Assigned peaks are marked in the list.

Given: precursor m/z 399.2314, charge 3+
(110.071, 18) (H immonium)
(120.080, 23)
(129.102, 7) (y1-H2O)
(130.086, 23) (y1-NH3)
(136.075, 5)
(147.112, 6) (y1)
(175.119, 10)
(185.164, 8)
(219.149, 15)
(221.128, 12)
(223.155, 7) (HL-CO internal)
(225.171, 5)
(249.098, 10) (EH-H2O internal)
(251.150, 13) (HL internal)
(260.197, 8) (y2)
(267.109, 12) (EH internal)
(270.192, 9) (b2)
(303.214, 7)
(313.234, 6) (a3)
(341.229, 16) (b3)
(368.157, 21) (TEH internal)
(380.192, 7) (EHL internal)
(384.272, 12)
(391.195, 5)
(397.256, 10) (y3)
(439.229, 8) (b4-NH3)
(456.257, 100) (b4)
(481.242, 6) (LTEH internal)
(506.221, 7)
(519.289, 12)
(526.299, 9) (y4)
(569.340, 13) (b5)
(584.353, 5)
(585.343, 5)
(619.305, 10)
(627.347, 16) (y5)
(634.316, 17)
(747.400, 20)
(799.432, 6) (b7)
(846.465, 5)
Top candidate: RIADLTEHLK [99%]
Mods: none | Formula: C52H90N16O16 | Calculated monoisotopic mass: 1194.6721 Da | Matched intensity: 65% | Source protein: Small ribosomal subunit protein uS15 (rpsO, P9WH55) | Protein positions: 35-44 | Species: Mycobacterium tuberculosis | Neutral mass: 1194.672 Da | Stretches of unproven order: R1-I2
Probably mixed in: TTFVIDTDRK (3+), giving y2 at 303.214; y4 at 519.289; y5 at 634.316; y6 at 747.400; y7 at 846.465

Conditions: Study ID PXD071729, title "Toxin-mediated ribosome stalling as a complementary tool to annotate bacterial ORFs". Taxonomy: Mycobacterium tuberculosis H37Rv. The protease here was trypsin. The instrument was Orbitrap Eclipse.